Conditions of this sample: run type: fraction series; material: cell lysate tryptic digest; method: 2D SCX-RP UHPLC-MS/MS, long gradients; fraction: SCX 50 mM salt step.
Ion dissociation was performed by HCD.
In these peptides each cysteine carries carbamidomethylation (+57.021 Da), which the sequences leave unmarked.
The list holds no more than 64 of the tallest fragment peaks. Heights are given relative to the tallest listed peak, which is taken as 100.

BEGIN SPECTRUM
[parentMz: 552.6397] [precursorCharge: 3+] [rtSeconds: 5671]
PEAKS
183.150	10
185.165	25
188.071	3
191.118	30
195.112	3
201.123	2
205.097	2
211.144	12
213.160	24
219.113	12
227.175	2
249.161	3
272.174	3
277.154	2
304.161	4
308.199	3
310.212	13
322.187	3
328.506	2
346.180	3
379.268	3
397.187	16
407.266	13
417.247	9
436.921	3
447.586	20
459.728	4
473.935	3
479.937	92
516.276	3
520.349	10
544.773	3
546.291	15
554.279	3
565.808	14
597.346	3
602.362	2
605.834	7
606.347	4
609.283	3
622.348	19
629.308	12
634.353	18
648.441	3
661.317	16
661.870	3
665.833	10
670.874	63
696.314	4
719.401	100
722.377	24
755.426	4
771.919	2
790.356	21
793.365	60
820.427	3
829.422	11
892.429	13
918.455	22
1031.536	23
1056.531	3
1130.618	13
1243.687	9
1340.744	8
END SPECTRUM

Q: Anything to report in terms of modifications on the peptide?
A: None.

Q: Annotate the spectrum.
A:
304.161 y2
417.247 y3
546.291 y4
661.317 y5
790.356 y6
918.455 y7
459.728 y7²⁺
1031.536 y8
516.276 y8²⁺
1130.618 y9
565.808 y9²⁺
1243.687 y10
622.348 y10²⁺
1340.744 y11
670.874 y11²⁺
447.586 y11³⁺
719.401 y12²⁺
479.937 y12³⁺
219.113 b2
661.870 y11-H2O²⁺
191.118 a2
183.150 internal PL-CO
185.165 internal LV-CO
195.112 internal PP
211.144 internal PL
213.160 internal LV
308.199 internal PPL
310.212 internal PLV
407.266 internal PPLV
520.349 internal PPLVI
648.441 internal PPLVIK

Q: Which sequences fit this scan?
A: FAPPLVIKEDELRE 99%